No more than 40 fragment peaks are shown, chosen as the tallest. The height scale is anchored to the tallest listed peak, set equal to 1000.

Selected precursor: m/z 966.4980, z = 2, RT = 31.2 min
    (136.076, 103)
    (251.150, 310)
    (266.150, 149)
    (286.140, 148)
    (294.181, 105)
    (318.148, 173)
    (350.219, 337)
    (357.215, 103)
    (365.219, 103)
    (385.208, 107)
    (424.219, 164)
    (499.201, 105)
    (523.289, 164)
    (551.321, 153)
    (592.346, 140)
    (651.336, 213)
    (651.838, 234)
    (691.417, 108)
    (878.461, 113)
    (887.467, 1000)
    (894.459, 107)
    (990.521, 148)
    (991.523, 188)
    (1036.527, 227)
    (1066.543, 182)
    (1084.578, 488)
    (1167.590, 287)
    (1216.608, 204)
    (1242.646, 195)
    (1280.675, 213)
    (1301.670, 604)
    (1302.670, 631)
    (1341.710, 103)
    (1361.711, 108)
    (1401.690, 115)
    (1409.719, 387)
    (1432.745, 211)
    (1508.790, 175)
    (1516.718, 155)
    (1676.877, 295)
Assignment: TGPPAVELTTADEVKEFK
Conf.: 0.99
Runners-up: none found
Mods: none
Molecular formula: C86H138N20O30
Precursor mass error: -3.8 ppm
Share of listed intensity explained: 41%
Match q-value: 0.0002
Neutral mass: 1930.981 Da
Order not fixed by the main ion series: T1-G2, P4-A5, T10-A11, D12-V14, K15-E16, F17-K18
Annotation: 266.150 int(PPA); 294.181 y2; 357.215 int(EVK); 365.219 int(PPAV); 424.219 b5; 523.289 b6; 551.321 y4; 878.461 y16-H2O++; 887.467 y16++; 894.459 y7; 1066.543 y9; 1167.590 y10; 1280.675 y11; 1409.719 y12; 1508.790 y13; 1676.877 y15

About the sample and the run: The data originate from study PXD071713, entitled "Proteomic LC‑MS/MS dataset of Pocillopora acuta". The sample was obtained from Pocillopora acuta. Recorded for this sample: material: whole larvae (pool of 10); time: stage 4 settler. The protease here was trypsin. Spectra were recorded on Q Exactive HF using HCD fragmentation.